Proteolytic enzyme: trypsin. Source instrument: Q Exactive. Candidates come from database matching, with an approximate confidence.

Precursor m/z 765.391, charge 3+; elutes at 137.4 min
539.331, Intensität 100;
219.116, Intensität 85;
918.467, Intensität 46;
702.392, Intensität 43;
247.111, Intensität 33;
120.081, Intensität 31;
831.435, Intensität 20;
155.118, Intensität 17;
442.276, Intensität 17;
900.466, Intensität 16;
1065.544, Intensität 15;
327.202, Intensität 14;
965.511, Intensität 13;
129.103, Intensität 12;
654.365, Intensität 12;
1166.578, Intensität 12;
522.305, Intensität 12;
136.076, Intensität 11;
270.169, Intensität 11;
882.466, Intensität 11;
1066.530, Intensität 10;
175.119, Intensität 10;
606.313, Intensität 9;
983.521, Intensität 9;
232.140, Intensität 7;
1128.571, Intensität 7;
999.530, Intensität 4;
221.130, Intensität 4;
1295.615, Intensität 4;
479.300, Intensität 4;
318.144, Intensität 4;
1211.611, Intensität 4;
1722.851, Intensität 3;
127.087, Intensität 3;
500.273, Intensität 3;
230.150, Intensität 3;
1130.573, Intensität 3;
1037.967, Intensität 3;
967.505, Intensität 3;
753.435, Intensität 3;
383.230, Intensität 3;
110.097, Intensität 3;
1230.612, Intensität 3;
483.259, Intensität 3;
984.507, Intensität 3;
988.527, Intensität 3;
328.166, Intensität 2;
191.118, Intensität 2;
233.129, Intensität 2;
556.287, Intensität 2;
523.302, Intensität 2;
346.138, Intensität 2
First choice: M(ox)VPTKPMVVETFSEYPPLGR
Confidence: 0.90
Other possibilities: MVPTKPM(ox)VVETFSEYPPLGR, 0.10
Intensity explained: 82%
Bonds covered: 12 of 19
Order taken from the database: M1-V2, P3-V8, P17-L18
Labelled peaks (first sequence): 175.12 is y1 | 232.14 is y2 | 442.28 is y4 | 539.33 is y5 | 270.17 is y5²⁺ | 702.39 is y6 | 831.44 is y7 | 918.47 is y8 | 1065.54 is y9 | 1166.58 is y10 | 1295.62 is y11 | 247.11 is b2 | 900.47 is b8 | 999.53 is b9 | 500.27 is b9²⁺ | 1128.57 is b10 | 522.31 is y5-NH3 | 556.29 is b5-NH3 | 882.47 is b8-H2O | 1211.61 is b11-H2O | 606.31 is b11-H2O²⁺ | 219.12 is a2 | 230.15 is int(TK) | 327.20 is int(PTK) | 328.17 is int(PMV) | 654.37 is int(PTKPMV) | 120.08 is imm(F) | 136.08 is imm(Y)